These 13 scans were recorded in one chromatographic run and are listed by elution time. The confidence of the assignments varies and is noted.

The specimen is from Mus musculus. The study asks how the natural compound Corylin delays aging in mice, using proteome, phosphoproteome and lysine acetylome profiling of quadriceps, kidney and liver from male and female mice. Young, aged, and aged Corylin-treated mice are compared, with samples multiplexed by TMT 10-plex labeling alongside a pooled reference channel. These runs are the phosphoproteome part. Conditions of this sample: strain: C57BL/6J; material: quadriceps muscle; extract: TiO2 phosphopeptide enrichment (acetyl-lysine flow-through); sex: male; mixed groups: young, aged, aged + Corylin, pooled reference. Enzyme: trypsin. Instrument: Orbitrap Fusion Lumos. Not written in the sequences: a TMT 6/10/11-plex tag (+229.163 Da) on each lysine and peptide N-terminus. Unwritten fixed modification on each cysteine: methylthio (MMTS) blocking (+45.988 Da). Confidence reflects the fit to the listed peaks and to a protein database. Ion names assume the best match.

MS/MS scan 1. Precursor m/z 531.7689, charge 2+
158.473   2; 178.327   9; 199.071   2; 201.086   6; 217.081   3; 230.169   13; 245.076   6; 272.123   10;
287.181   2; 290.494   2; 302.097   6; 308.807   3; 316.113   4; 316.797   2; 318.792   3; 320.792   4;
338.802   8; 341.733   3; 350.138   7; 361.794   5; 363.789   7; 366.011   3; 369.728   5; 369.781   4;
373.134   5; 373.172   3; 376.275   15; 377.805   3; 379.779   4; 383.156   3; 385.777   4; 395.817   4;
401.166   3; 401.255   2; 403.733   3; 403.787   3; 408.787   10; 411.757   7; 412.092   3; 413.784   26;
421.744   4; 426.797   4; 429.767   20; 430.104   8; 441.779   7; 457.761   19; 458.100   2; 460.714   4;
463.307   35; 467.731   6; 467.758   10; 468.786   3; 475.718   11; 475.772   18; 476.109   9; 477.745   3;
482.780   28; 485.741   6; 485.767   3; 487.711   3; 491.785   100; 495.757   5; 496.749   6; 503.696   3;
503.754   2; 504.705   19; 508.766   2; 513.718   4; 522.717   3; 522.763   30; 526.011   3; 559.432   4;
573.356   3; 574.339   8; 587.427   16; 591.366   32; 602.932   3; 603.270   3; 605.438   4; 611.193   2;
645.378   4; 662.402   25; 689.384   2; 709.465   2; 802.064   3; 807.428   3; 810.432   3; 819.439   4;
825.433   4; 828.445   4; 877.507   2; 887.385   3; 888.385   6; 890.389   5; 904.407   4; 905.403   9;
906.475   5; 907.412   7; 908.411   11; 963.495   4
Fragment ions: nothing assigned
Likeliest peptide: unidentified

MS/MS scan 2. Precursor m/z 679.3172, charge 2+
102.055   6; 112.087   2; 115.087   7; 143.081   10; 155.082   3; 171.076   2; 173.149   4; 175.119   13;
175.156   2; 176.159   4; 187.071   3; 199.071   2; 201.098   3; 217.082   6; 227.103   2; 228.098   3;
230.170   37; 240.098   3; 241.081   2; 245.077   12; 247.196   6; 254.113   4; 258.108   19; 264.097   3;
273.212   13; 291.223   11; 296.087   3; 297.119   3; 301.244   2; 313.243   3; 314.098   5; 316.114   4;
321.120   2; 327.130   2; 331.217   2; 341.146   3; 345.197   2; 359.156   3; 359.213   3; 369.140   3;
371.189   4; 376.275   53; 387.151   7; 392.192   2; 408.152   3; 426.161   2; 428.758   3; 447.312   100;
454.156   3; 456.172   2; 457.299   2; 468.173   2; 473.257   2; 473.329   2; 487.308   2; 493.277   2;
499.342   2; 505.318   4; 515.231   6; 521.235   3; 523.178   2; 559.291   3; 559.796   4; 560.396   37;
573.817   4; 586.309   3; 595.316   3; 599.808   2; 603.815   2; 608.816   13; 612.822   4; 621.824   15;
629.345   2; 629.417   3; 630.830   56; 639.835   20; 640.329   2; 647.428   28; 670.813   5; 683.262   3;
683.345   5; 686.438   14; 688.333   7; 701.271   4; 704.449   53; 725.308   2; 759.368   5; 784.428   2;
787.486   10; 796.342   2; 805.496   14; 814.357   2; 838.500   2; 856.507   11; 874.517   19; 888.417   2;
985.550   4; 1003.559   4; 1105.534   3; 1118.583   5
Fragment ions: nothing assigned
Likeliest peptide: not identified

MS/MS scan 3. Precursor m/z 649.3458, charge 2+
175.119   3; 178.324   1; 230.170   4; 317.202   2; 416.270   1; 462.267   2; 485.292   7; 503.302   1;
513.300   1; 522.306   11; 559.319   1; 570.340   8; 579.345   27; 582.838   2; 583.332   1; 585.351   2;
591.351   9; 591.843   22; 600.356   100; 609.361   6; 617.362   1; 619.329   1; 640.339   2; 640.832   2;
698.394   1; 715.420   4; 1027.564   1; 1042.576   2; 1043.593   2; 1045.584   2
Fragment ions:
m/z 175.119: y1
m/z 462.267: y4
m/z 715.420: y6
m/z 317.202: b1
m/z 416.270: b2
m/z 698.394: y6-NH3
m/z 485.292: b3-H3PO4
m/z 513.300: b8-H3PO4 2+
m/z 600.356: prec-H3PO4 2+
m/z 640.339: prec-H2O 2+
m/z 640.832: prec-NH3 2+
m/z 230.170: cleaved tag
Likeliest peptide: SVS(+79.97)PRSLSR - 0.55

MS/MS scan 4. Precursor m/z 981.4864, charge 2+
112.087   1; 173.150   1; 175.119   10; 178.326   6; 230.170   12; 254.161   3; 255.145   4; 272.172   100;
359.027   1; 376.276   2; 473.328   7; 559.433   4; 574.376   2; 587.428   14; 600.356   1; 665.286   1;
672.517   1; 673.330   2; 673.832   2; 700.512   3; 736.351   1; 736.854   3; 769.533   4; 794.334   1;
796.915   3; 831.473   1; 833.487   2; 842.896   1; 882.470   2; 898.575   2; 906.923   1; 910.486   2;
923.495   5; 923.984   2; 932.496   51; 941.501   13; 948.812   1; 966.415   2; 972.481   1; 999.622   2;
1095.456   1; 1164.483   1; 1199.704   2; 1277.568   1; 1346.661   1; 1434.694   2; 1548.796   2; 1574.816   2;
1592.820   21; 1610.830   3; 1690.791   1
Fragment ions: nothing assigned
Likeliest peptide: no reliable match

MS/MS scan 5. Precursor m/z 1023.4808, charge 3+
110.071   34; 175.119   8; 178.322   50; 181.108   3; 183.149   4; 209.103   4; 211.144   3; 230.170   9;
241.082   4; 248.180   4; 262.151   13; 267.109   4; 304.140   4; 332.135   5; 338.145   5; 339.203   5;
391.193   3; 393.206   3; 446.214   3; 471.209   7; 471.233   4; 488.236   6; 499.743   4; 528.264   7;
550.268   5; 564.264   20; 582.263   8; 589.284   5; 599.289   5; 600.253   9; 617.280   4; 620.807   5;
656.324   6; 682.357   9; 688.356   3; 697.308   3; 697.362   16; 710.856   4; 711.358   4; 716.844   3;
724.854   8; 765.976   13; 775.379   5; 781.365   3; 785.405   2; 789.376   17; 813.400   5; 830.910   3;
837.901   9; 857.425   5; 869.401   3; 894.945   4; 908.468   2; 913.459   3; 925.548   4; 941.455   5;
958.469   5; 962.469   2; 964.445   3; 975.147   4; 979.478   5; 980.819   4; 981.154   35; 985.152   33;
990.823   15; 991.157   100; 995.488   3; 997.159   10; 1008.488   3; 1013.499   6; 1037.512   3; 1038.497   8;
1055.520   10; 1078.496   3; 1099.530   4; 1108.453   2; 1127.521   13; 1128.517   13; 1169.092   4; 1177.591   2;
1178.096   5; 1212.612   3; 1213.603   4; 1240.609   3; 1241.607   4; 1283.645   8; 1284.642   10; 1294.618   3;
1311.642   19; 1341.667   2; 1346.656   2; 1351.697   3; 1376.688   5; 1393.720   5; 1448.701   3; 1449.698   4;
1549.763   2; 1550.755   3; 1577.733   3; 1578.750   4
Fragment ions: nothing assigned
Likeliest peptide: unassigned

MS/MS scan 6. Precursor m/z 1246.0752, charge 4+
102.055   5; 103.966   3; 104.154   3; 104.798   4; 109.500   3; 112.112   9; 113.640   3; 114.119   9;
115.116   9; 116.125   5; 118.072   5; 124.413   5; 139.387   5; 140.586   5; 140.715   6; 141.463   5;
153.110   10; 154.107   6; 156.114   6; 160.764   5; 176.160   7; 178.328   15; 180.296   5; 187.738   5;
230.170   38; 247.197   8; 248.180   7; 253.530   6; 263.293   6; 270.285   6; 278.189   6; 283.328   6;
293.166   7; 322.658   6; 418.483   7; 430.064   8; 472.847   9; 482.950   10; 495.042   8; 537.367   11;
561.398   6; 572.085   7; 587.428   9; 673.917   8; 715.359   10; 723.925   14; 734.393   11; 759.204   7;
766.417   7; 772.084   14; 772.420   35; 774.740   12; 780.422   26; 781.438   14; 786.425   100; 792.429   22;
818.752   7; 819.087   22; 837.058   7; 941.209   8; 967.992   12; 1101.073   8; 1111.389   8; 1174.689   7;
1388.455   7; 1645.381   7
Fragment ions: nothing assigned
Likeliest peptide: no peptide assigned

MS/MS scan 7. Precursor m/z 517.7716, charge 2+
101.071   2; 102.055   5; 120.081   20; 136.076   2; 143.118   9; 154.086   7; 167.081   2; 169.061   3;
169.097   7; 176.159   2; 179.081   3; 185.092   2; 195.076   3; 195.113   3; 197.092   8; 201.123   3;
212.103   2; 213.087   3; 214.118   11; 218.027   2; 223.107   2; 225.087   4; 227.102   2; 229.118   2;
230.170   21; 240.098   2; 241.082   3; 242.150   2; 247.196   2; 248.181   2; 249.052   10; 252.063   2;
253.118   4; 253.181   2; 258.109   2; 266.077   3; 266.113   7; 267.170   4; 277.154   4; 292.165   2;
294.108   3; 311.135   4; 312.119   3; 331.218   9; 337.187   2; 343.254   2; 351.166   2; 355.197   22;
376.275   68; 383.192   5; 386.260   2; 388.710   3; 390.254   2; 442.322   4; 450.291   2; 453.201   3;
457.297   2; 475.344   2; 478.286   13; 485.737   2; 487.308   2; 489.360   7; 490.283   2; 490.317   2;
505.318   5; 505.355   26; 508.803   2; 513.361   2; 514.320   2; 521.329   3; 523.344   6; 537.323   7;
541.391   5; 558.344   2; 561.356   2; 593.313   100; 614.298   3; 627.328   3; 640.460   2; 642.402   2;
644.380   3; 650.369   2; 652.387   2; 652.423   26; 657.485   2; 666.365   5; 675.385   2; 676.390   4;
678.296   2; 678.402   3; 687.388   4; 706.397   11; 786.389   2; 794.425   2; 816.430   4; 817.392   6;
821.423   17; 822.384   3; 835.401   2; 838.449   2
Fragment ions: nothing assigned
Likeliest peptide: unassigned

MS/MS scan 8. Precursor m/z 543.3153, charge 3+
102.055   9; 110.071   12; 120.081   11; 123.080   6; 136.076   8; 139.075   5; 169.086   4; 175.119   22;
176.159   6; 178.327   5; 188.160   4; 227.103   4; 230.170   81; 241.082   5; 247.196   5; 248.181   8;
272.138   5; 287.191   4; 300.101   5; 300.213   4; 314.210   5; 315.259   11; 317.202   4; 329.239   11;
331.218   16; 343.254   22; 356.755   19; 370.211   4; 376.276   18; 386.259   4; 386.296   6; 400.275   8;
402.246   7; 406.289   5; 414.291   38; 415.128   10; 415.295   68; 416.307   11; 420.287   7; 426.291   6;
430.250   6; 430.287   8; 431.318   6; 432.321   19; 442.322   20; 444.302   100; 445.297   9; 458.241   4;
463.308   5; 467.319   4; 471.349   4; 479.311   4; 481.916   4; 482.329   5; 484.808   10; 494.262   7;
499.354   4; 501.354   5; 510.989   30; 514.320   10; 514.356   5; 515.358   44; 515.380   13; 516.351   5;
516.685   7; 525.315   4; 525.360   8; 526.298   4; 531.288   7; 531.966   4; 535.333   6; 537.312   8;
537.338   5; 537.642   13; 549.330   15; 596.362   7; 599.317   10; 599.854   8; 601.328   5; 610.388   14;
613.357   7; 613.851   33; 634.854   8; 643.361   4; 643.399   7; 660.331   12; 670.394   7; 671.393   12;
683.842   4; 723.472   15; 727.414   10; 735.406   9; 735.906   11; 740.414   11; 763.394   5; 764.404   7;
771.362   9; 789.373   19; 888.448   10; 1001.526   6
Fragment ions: nothing assigned
Likeliest peptide: unidentified

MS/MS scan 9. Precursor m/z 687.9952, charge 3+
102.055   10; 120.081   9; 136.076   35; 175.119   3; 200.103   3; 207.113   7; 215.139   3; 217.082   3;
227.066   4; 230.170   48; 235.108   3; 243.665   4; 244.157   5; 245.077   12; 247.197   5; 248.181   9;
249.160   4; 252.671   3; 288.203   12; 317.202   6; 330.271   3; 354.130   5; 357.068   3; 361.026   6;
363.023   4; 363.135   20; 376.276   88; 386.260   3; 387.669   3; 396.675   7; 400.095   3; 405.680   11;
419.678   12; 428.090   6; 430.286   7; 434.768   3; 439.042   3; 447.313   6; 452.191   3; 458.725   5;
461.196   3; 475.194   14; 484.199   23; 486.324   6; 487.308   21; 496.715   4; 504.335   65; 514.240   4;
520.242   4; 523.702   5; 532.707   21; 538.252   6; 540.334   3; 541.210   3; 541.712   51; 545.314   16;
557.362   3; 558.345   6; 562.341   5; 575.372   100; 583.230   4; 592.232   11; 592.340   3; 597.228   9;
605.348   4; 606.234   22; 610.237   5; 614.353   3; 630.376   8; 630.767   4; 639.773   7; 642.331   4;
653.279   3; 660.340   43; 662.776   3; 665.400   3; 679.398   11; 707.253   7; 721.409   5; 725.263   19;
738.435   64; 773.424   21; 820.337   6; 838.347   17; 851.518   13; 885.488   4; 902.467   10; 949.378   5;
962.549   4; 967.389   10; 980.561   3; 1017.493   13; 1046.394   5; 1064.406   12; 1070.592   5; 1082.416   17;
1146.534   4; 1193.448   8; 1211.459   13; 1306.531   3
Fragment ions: nothing assigned
Likeliest peptide: none found

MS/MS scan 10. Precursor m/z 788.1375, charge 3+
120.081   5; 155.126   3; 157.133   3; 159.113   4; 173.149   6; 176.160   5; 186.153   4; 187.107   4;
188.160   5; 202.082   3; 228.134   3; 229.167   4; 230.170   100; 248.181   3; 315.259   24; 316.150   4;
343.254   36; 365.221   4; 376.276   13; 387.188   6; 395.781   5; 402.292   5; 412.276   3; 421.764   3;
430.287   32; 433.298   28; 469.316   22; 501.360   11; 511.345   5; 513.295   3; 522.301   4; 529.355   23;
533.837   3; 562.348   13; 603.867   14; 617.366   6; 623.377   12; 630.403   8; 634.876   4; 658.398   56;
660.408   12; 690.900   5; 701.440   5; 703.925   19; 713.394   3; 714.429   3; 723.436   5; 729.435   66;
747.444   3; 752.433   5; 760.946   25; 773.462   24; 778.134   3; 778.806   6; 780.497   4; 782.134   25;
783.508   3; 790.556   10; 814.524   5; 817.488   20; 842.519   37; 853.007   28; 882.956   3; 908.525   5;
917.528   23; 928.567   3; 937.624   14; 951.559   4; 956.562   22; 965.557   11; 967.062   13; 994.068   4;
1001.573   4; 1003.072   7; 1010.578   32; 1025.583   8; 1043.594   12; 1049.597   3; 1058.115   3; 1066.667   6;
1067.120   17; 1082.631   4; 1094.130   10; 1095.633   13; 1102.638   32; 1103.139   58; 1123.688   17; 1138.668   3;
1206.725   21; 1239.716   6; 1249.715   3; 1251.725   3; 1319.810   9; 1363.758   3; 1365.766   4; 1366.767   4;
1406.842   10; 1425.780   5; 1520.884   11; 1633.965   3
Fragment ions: nothing assigned
Likeliest peptide: none found

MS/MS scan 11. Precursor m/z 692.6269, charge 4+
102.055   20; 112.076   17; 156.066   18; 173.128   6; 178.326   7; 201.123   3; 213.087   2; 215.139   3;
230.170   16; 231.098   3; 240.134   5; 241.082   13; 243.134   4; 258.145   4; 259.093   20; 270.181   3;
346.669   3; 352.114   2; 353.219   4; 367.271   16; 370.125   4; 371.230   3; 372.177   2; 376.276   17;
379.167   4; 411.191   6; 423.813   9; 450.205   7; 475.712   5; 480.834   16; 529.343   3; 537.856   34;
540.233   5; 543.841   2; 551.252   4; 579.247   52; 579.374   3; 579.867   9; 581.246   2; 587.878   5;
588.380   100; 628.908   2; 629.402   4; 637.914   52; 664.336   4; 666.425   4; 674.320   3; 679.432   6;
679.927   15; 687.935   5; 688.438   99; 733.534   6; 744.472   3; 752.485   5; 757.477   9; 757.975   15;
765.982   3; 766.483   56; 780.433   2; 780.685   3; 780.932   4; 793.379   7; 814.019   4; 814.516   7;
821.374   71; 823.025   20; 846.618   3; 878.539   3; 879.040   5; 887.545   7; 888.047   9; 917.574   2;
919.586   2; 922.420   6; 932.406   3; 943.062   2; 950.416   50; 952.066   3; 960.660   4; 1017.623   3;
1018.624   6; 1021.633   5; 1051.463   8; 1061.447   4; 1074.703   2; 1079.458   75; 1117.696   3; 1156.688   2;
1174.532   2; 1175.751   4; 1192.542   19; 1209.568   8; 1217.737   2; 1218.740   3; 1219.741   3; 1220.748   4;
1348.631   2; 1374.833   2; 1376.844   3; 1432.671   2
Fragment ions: nothing assigned
Likeliest peptide: no peptide assigned

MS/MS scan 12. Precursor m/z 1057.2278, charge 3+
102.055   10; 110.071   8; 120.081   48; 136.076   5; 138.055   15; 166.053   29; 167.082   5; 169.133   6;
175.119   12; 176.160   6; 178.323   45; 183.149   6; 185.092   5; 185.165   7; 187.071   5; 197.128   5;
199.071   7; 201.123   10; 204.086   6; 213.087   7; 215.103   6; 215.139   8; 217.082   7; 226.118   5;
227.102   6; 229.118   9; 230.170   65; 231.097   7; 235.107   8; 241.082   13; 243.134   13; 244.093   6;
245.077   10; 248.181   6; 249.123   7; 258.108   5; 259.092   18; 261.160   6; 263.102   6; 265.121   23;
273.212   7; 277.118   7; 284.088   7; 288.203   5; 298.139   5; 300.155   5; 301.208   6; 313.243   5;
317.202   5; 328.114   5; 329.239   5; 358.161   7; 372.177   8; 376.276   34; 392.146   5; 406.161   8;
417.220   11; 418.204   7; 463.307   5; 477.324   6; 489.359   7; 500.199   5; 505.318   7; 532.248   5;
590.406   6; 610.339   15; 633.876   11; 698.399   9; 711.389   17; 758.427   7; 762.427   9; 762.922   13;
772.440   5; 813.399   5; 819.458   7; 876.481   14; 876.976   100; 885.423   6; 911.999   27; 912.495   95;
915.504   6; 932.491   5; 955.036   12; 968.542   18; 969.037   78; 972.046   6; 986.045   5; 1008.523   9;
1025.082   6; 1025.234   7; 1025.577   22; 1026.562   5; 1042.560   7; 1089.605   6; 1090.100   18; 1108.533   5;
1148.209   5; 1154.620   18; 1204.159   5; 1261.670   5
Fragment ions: nothing assigned
Likeliest peptide: no peptide assigned

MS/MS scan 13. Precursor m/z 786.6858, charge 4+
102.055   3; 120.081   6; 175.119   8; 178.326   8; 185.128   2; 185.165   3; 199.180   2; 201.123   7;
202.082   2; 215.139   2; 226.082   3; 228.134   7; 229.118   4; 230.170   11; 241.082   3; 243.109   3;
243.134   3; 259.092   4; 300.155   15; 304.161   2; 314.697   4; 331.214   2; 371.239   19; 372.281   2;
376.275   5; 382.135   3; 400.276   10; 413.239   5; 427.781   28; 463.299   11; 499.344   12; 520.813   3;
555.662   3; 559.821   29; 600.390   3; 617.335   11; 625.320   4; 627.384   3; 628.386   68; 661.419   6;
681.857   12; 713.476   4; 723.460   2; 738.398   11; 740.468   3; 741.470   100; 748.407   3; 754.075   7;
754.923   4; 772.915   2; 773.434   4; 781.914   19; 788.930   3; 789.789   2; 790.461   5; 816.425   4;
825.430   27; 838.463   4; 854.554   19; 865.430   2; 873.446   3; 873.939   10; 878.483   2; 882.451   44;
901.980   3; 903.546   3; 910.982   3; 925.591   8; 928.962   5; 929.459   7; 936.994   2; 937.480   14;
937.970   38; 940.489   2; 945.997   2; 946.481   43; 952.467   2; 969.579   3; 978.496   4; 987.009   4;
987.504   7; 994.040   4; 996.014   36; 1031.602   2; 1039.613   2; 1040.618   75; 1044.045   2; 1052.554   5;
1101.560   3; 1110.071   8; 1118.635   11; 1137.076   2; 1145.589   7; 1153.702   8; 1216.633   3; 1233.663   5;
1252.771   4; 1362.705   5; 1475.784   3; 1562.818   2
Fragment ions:
m/z 376.275: y1
m/z 1110.071: y18 2+
m/z 1145.589: y19 2+
m/z 741.470: b4
m/z 371.239: b4 2+
m/z 854.554: b5
m/z 427.781: b5 2+
m/z 925.591: b6
m/z 463.299: b6 2+
m/z 1475.784: b12
m/z 738.398: b12 2+
m/z 1562.818: b13
m/z 781.914: b13 2+
m/z 1101.560: y18-NH3 2+
m/z 1137.076: y19-NH3 2+
m/z 723.460: b4-H2O
m/z 772.915: b13-H2O 2+
m/z 878.483: b15-NH3 2+
m/z 331.214: a1
m/z 102.055: immonium E
m/z 120.081: immonium F
m/z 230.170: cleaved tag
Likeliest peptide: ELLRLAVSCASGSPLDFMRSFVLK - 0.45